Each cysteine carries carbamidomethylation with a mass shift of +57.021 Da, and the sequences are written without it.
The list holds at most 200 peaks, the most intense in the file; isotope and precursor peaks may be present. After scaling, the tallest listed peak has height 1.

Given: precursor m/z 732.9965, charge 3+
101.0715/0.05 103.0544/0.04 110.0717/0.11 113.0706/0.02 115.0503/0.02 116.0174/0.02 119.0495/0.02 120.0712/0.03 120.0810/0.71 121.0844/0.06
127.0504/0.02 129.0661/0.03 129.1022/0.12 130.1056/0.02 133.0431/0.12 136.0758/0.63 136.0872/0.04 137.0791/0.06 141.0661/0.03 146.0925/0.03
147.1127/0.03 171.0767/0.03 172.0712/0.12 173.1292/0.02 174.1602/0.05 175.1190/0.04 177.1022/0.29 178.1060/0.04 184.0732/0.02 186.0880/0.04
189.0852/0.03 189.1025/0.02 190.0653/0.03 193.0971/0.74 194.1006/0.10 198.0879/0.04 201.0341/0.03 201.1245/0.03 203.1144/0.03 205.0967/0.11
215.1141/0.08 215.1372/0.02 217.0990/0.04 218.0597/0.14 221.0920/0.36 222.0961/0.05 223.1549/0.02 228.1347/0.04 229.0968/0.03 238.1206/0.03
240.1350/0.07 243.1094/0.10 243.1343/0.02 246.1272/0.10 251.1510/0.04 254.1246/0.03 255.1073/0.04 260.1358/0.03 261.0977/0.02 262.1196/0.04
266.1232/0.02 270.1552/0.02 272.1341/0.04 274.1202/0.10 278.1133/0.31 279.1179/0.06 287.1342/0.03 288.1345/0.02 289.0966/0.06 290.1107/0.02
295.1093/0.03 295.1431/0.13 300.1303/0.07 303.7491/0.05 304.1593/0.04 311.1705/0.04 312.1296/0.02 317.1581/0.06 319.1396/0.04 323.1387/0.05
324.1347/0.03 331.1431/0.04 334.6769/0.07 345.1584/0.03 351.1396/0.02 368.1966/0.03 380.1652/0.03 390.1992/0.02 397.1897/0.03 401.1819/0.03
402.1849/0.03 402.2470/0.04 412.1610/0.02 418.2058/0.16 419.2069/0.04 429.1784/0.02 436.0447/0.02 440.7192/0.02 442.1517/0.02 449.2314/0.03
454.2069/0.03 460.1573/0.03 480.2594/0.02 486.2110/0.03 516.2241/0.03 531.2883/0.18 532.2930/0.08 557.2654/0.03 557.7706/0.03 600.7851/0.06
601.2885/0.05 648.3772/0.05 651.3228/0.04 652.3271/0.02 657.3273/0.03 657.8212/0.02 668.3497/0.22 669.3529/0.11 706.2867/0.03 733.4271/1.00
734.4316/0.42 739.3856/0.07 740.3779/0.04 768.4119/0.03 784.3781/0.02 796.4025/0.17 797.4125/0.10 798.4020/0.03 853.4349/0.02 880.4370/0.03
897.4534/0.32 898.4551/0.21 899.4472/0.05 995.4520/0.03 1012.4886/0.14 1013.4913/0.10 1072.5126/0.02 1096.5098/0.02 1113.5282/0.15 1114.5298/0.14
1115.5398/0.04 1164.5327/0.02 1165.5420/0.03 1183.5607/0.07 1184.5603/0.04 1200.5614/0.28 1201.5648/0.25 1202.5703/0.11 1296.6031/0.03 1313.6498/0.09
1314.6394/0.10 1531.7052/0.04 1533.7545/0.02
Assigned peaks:
* 101.0715 = internal GA-CO
* 110.0717 = imm(H)
* 115.0503 = internal GG
* 120.0810 = imm(F)
* 121.0844 = imm(F) M+1
* 129.0661 = internal GA
* 133.0431 = imm(C(cam))
* 136.0758 = imm(Y)
* 137.0791 = imm(Y) M+1
* 171.0767 = internal ST-H2O
* 172.0712 = internal GGG
* 173.1292 = internal LS-CO
* 177.1022 = internal GF-CO
* 178.1060 = internal GF-CO M+1
* 186.0880 = internal GGA
* 189.0852 = internal ST
* 190.0653 = internal GC-CO
* 193.0971 = a2
* 194.1006 = a2 M+1
* 201.1245 = internal LS
* 205.0967 = internal GF
* 218.0597 = internal GC
* 221.0920 = b2
* 222.0961 = b2 M+1
* 223.1549 = internal HL-CO
* 228.1347 = internal LN
* 243.1094 = internal GGGA
* 246.1272 = internal CL-CO
* 251.1510 = internal HL
* 262.1196 = internal GFG
* 266.1232 = internal GAH
* 274.1202 = internal CL
* 278.1133 = b3
* 279.1179 = b3 M+1
* 287.1342 = y2-NH3
* 289.0966 = internal AGC
* 304.1593 = y2
* 319.1396 = internal GFGG
* 331.1431 = internal GCL
* 334.6769 = y5^2
* 401.1819 = y3-NH3
* 418.2058 = y3
* 419.2069 = y3 M+1
* 440.7192 = y8-NH3^2
* 449.2314 = y8^2
* 531.2883 = y4
* 532.2930 = y4 M+1
* 557.2654 = y10^2
* 557.7706 = y10^2 M+1
* 600.7851 = y11^2
* 601.2885 = y11^2 M+1
* 651.3228 = y5-NH3
* 652.3271 = y5-NH3 M+1
* 657.3273 = y12^2
* 668.3497 = y5
* 669.3529 = y5 M+1
* 706.2867 = b9-H2O
* 739.3856 = y6
* 796.4025 = y7
* 797.4125 = y7 M+1
* 880.4370 = y8-NH3
* 897.4534 = y8
* 898.4551 = y8 M+1
* 995.4520 = y9-NH3
* 1012.4886 = y9
* 1013.4913 = y9 M+1
* 1096.5098 = y10-NH3
* 1113.5282 = y10
* 1114.5298 = y10 M+1
* 1115.5398 = y10 M+2
* 1200.5614 = y11
* 1201.5648 = y11 M+1
* 1202.5703 = y11 M+2
* 1313.6498 = y12
Proposed peptides: {"GYGFGGGAGCLSTDTGAHLNRE": "99%"}
Calculated monoisotopic mass: 2195.9654 Da
Matched intensity: 67%
Cleavages seen: 13 of 21
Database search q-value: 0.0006
From protein: Muscle LIM protein 1 (Mlp60A, P53777)
Position in protein: 71-92
Species: Drosophila melanogaster
Residues whose order the peaks leave open: G1-Y2, F4-C10, R21-E22

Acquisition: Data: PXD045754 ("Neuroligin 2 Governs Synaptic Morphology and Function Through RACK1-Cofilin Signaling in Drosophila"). Species of origin: Drosophila melanogaster. The protease used was trypsin. Instrument = Q Exactive; fragmentation = HCD.